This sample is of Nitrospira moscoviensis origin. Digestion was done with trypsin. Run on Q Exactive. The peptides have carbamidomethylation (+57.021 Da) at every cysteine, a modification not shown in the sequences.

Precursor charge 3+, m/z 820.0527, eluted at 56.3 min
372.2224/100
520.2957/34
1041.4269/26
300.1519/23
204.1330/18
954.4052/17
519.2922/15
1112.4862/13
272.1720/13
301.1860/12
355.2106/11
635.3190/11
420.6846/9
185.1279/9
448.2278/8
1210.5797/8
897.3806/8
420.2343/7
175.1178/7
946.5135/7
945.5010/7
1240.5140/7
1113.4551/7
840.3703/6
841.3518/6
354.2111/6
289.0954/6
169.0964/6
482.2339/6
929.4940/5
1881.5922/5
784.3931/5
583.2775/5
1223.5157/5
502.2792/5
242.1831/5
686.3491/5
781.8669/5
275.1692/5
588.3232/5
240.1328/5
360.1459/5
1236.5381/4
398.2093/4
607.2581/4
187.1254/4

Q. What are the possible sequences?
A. LKTM[+15.9949]LVDQICQASGGPCTYSGR 99%

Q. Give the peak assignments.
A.
- y10, 1041.4269
- y9, 954.4052
- y11, 1112.4862
- y7^2, 420.6846
- y8, 897.3806
- y1, 175.1178
- b8, 945.5010
- y12, 1240.5140
- y7, 840.3703
- y4, 482.2339
- y5, 583.2775
- y12-NH3, 1223.5157
- b2, 242.1831

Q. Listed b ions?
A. b2 and b8.